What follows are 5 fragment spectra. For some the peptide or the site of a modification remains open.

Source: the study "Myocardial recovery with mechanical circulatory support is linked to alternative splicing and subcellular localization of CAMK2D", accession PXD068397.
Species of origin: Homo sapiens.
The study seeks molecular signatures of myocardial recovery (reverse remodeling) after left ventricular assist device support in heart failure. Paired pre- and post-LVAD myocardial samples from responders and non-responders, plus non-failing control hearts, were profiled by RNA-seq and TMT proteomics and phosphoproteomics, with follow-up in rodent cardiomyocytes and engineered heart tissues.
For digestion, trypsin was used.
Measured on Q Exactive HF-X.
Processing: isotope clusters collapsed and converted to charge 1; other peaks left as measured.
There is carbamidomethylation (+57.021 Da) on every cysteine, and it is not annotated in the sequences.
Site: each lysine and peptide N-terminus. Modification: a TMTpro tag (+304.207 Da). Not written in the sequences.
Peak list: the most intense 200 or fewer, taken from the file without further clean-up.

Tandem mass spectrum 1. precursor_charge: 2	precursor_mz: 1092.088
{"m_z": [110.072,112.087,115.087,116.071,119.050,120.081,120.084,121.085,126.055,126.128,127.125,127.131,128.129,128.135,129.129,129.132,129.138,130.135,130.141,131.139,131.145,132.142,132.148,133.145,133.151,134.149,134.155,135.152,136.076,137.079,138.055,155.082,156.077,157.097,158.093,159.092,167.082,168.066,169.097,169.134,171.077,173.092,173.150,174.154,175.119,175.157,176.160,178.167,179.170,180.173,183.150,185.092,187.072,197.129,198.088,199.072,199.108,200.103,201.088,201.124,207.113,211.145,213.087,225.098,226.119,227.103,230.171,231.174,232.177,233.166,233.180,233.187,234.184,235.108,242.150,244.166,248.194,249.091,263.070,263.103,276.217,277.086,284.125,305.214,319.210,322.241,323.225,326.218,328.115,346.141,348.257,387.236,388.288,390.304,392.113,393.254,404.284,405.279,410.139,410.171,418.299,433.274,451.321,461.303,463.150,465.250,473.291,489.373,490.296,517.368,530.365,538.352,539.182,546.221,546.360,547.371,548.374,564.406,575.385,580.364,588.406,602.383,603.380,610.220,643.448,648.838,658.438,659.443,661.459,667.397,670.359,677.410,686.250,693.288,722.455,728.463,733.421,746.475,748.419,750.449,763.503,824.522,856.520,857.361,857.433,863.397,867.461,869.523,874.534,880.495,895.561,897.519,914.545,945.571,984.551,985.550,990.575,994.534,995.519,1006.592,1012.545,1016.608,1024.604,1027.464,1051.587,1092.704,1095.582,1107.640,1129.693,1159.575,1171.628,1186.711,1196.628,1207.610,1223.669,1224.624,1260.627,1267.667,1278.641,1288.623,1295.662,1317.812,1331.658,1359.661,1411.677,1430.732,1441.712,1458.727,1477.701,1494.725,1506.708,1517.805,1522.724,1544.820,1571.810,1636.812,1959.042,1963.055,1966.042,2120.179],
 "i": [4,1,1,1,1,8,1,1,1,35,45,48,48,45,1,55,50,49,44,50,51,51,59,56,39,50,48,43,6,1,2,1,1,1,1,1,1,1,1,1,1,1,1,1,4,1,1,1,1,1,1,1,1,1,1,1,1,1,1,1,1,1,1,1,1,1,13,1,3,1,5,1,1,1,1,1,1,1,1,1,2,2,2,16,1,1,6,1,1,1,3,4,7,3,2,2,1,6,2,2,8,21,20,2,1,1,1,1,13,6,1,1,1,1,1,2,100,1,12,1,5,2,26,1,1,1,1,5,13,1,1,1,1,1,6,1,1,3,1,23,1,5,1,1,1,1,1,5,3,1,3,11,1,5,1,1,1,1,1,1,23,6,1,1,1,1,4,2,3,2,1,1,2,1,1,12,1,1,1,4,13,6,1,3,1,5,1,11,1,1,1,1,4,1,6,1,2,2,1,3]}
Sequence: QGLFFDM[Oxidation]EAYLPK [0.99]
Fragment annotation: 120.08 (immonium F), 121.09 (immonium F isotope), 126.13 (reporter), 127.13 (reporter), 127.13 (reporter), 128.13 (reporter), 128.14 (reporter), 129.13 (reporter), 129.13 (reporter), 129.14 (reporter), 130.14 (reporter), 130.14 (reporter), 131.14 (reporter), 131.15 (reporter), 132.14 (reporter), 132.15 (reporter), 133.15 (reporter), 133.15 (reporter), 134.15 (reporter), 134.16 (reporter), 135.15 (reporter), 136.08 (immonium Y), 137.08 (immonium Y isotope), 173.09 (internal EA-CO), 183.15 (internal LP-CO), 201.09 (internal EA), 207.11 (internal AY-CO), 211.15 (internal LP), 235.11 (internal AY), 249.09 (internal M[Oxidation]E-CO), 263.07 (internal DM[Oxidation]), 263.10 (internal FD), 277.09 (internal M[Oxidation]E), 305.21 (cleaved tag), 392.11 (internal DM[Oxidation]E), 405.28 (a1), 410.14 (internal FDM[Oxidation]), 410.17 (internal FFD), 433.27 (b1), 451.32 (y1), 463.15 (internal DM[Oxidation]EA), 465.25 (internal GLFF), 490.30 (b2), 530.37 (y2-H2O), 539.18 (internal FDM[Oxidation]E), 548.37 (y2), 575.39 (a3), 603.38 (b3), 643.45 (y3-H2O), 661.46 (y3), 722.46 (a4), 733.42 (b4-NH3), 750.45 (b4), 824.52 (y4), 869.52 (a5), 880.50 (b5-NH3), 895.56 (y5), 897.52 (b5), 984.55 (a6), 985.55 (a6 isotope), 994.53 (b6-H2O), 995.52 (b6-NH3), 1006.59 (y6-H2O), 1012.55 (b6), 1024.60 (y6), 1095.58 (b7-CH4SO), 1107.64 (y7-CH4SO), 1159.58 (b7), 1171.63 (y7), 1224.62 (b8-CH4SO), 1260.63 (a8), 1288.62 (b8), 1295.66 (b9-CH4SO), 1331.66 (a9), 1359.66 (b9), 1458.73 (b10-CH4SO), 1494.73 (a10), 1522.72 (b10), 1571.81 (b11-CH4SO)

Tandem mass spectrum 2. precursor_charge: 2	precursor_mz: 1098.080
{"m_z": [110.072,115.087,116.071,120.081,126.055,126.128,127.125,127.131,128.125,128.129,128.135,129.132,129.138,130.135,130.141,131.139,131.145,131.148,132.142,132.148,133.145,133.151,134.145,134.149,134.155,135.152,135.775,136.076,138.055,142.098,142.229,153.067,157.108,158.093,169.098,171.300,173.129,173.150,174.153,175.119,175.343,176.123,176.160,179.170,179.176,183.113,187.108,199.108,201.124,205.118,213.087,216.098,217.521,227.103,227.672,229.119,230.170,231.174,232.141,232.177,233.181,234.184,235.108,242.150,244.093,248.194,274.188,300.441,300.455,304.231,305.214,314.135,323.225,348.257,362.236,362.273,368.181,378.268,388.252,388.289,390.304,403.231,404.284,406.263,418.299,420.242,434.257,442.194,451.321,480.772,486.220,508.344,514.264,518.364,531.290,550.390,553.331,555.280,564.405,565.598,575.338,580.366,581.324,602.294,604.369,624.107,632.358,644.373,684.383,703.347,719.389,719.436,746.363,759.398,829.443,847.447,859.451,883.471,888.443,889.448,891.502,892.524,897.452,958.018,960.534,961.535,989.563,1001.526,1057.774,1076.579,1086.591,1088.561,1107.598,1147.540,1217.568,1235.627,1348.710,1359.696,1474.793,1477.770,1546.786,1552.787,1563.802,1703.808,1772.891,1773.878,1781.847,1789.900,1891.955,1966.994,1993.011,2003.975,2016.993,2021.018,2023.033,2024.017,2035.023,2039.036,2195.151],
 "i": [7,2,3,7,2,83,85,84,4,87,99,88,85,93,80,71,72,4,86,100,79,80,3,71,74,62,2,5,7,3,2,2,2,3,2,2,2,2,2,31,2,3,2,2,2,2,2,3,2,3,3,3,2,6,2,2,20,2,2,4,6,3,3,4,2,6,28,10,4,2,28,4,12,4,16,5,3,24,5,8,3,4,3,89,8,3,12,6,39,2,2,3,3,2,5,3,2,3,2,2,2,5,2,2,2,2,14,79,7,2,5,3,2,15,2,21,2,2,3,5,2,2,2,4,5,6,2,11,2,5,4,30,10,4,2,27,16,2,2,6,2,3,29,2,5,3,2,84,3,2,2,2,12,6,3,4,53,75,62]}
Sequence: TPESQLFSIEDIQEVR [0.99]
Fragment annotation: 120.08 (immonium F), 126.13 (reporter), 127.13 (reporter), 127.13 (reporter), 128.13 (reporter), 128.13 (reporter), 128.14 (reporter), 129.13 (reporter), 129.14 (reporter), 130.14 (reporter), 130.14 (reporter), 131.14 (reporter), 131.15 (reporter), 131.15 (reporter), 132.14 (reporter), 132.15 (reporter), 133.15 (reporter), 133.15 (reporter), 134.15 (reporter), 134.15 (reporter), 134.16 (reporter), 135.15 (reporter), 157.11 (y1-H2O), 158.09 (y1-NH3), 173.13 (internal SI-CO), 175.12 (y1), 176.12 (y1 isotope), 183.11 (internal SI-H2O), 199.11 (internal PE-CO), 201.12 (internal SI), 216.10 (internal SQ), 227.10 (internal PE), 229.12 (internal DI), 235.11 (internal FS), 242.15 (internal QL), 274.19 (y2), 305.21 (cleaved tag), 314.14 (internal PES), 378.27 (a1), 403.23 (y3), 406.26 (b1), 442.19 (internal PESQ), 486.22 (internal EDIQ), 514.26 (y4-NH3), 531.29 (y4), 555.28 (internal PESQL), 604.37 (a3), 632.36 (b3), 644.37 (y5), 719.39 (b4), 759.40 (y6), 829.44 (b5-H2O), 847.45 (b5), 888.44 (y7), 960.53 (b6), 961.54 (b6 isotope), 1001.53 (y8), 1088.56 (y9), 1107.60 (b7), 1235.63 (y10), 1348.71 (y11), 1546.79 (y13-NH3), 1563.80 (y13), 1789.90 (y15), 2195.15 (precursor)

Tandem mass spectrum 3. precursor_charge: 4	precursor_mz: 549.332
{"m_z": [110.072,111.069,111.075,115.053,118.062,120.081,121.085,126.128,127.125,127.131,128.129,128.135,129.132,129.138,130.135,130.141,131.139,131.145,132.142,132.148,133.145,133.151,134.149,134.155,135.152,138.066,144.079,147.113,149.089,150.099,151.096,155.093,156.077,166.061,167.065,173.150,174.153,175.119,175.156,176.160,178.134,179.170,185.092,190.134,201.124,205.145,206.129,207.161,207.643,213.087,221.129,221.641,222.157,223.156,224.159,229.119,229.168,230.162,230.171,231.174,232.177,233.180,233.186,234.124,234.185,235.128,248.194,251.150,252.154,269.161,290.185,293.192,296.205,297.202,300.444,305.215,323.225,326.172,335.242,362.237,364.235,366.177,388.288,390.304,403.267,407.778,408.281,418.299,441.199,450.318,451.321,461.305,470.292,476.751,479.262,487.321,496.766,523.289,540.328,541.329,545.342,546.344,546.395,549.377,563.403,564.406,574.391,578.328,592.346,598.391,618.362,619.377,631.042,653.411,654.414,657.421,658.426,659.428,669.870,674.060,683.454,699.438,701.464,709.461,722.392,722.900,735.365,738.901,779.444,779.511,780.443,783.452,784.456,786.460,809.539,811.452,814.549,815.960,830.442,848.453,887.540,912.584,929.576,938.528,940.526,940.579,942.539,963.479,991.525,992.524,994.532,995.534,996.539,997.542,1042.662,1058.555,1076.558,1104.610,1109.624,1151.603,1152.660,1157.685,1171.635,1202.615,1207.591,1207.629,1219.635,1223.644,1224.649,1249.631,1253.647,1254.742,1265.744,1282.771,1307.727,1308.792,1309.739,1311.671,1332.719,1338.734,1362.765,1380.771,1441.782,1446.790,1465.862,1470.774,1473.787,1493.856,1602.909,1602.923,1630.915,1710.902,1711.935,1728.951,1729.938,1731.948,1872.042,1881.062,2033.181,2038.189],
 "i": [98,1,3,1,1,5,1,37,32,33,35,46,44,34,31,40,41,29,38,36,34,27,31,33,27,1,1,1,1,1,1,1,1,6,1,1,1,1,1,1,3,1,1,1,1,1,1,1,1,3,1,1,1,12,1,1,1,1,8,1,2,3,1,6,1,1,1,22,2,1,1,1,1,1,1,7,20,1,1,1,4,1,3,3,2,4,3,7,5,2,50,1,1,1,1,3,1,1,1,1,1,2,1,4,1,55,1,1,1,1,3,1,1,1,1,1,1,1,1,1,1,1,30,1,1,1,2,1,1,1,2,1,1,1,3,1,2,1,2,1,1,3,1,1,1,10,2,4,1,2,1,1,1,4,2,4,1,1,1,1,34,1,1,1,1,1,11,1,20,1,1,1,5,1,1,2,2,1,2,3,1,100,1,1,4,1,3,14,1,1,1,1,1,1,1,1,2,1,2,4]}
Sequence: ERDQDKIHLK [0.60]; or ERDQKDIHLK [0.20]
These differ by one swap of neighbours.
Fragment annotation, taking the likeliest candidate: 110.07 (immonium H), 111.08 (immonium H isotope), 126.13 (reporter), 127.13 (reporter), 127.13 (reporter), 128.13 (reporter), 128.14 (reporter), 129.13 (reporter), 129.14 (reporter), 130.14 (reporter), 130.14 (reporter), 131.14 (reporter), 131.15 (reporter), 132.14 (reporter), 132.15 (reporter), 133.15 (reporter), 133.15 (reporter), 134.15 (reporter), 134.16 (reporter), 135.15 (reporter), 223.16 (internal IH-CO), 224.16 (internal IH-CO isotope), 251.15 (internal IH), 252.15 (internal IH isotope), 305.22 (cleaved tag), 364.24 (internal IHL), 407.78 (y4^2+), 408.28 (y4^2+ isotope), 451.32 (y1), 546.40 (y2-H2O), 564.41 (y2), 683.45 (y3-H2O), 701.46 (y3), 814.55 (y4), 815.96 (b8^2+), 1362.77 (b6-H2O), 1380.77 (b6), 1465.86 (a7), 1493.86 (b7), 1602.92 (a8), 1630.92 (b8)

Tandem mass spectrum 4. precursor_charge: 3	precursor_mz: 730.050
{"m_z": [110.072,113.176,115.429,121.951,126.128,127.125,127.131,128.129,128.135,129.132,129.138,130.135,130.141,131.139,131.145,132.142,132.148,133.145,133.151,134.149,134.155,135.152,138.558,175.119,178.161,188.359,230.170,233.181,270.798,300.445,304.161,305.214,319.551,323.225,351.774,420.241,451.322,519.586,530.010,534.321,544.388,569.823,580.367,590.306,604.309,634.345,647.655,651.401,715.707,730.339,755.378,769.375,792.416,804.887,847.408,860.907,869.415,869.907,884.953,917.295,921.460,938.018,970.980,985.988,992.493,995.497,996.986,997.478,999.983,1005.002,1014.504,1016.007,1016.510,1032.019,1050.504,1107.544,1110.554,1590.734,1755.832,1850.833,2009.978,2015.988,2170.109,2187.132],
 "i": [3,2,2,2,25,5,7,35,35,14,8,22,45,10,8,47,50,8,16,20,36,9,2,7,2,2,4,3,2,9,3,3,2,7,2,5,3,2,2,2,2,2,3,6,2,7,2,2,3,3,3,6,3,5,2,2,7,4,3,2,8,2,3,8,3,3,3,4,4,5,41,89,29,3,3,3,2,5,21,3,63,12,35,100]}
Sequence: DRSEEERTTEAEK [0.90]
Fragment annotation: 126.13 (reporter), 127.13 (reporter), 127.13 (reporter), 128.13 (reporter), 128.14 (reporter), 129.13 (reporter), 129.14 (reporter), 130.14 (reporter), 130.14 (reporter), 131.14 (reporter), 131.15 (reporter), 132.14 (reporter), 132.15 (reporter), 133.15 (reporter), 133.15 (reporter), 134.15 (reporter), 134.16 (reporter), 135.15 (reporter), 305.21 (cleaved tag), 420.24 (b1), 451.32 (y1), 569.82 (y7^2+), 580.37 (y2), 590.31 (y12^3+), 634.35 (y8^2+), 651.40 (y3), 769.38 (b10^2+), 792.42 (b4), 804.89 (b11^2+), 860.91 (b12-NH3^2+), 869.42 (b12^2+), 884.95 (y12^2+), 921.46 (b5), 1050.50 (b6)

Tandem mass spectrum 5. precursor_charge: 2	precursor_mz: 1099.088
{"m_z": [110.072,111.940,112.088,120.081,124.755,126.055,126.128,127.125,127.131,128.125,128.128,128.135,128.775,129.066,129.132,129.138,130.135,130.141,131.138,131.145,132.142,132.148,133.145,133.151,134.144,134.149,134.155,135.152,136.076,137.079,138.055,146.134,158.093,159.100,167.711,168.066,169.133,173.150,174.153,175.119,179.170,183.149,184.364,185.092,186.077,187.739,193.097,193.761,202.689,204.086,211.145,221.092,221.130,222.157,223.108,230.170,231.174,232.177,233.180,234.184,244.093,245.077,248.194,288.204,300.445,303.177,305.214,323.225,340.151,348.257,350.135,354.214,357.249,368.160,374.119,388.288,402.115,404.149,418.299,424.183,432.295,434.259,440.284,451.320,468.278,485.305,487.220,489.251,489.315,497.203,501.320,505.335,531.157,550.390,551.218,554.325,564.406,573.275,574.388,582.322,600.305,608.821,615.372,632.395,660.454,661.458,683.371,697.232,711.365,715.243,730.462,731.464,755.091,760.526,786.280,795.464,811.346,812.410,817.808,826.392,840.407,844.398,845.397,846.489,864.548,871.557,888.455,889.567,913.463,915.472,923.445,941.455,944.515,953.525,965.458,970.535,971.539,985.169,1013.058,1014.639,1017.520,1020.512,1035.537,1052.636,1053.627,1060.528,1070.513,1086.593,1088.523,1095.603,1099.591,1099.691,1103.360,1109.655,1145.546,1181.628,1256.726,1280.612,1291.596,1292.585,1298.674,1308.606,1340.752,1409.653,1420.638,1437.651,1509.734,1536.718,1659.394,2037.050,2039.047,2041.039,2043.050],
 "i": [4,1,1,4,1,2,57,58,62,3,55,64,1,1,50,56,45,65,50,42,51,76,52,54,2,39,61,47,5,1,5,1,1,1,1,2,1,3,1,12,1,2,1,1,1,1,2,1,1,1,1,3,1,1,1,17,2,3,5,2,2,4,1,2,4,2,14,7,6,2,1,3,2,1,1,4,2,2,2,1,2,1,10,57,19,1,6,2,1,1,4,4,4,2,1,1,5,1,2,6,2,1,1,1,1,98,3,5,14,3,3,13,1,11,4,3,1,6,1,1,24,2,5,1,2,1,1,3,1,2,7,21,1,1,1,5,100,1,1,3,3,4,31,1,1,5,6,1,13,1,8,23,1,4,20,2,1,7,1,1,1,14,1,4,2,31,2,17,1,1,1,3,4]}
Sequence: YNEETFGYEVPIK [0.99]
Fragment annotation: 120.08 (immonium F), 126.13 (reporter), 127.13 (reporter), 127.13 (reporter), 128.13 (reporter), 128.13 (reporter), 128.14 (reporter), 129.13 (reporter), 129.14 (reporter), 130.14 (reporter), 130.14 (reporter), 131.14 (reporter), 131.15 (reporter), 132.14 (reporter), 132.15 (reporter), 133.15 (reporter), 133.15 (reporter), 134.14 (reporter), 134.15 (reporter), 134.16 (reporter), 135.15 (reporter), 136.08 (immonium Y), 137.08 (immonium Y isotope), 183.15 (internal PI-CO), 193.10 (internal GY-CO), 211.15 (internal PI), 221.09 (internal GY), 244.09 (internal NE), 305.21 (cleaved tag), 350.14 (internal GYE), 368.16 (internal FGY), 440.28 (a1), 451.32 (y1), 468.28 (b1), 497.20 (internal FGYE), 554.33 (a2), 564.41 (y2), 582.32 (b2), 661.46 (y3), 683.37 (a3), 711.37 (b3), 760.53 (y4), 812.41 (a4), 840.41 (b4), 871.56 (y5-H2O), 889.57 (y5), 913.46 (a5), 923.45 (b5-H2O), 941.46 (b5), 1052.64 (y6), 1060.53 (a6), 1070.51 (b6-H2O), 1088.52 (b6), 1109.66 (y7), 1145.55 (b7), 1256.73 (y8), 1280.61 (a8), 1308.61 (b8), 1340.75 (y9-NH3), 1409.65 (a9), 1437.65 (b9), 1536.72 (b10)